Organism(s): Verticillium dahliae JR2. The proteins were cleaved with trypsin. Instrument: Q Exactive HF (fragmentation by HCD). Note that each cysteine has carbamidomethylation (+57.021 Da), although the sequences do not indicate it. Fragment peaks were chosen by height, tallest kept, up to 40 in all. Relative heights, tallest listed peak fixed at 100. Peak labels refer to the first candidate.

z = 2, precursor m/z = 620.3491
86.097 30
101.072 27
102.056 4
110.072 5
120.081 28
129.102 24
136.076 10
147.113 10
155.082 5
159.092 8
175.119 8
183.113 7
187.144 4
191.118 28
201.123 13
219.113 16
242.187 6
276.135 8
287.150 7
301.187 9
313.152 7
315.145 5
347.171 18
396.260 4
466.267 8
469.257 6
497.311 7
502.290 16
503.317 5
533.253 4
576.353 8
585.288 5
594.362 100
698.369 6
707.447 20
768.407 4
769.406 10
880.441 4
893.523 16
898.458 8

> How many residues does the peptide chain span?
11 residues.

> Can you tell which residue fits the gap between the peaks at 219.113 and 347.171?
A gap of 128.058 fits glutamine (Q), residue mass 128.059.

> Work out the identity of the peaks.
147.113 -> y1 +K, 301.187 -> y3 +GP, 497.311 -> y5 +PV, 594.362 -> y6 +P, 707.447 -> y7 +L, 893.523 -> y8 +W, 219.113 -> b2 +AF, 347.171 -> b3 +Q, 533.253 -> b4 +W, 129.102 -> y1-H2O, 191.118 -> a2, 155.082 -> int GP, 276.135 -> int FQ, 287.150 -> int QW-CO, 315.145 -> int QW, 86.097 -> immonium L/I, 101.072 -> immonium Q, 120.081 -> immonium F, 159.092 -> immonium W

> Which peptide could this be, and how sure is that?
AFQWLPPVGPK
Conf.: 99%

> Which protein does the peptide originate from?
Enoyl reductase (ER) domain-containing protein (BJF96_g7639, A0A2J8E3R8), residues 286 to 296.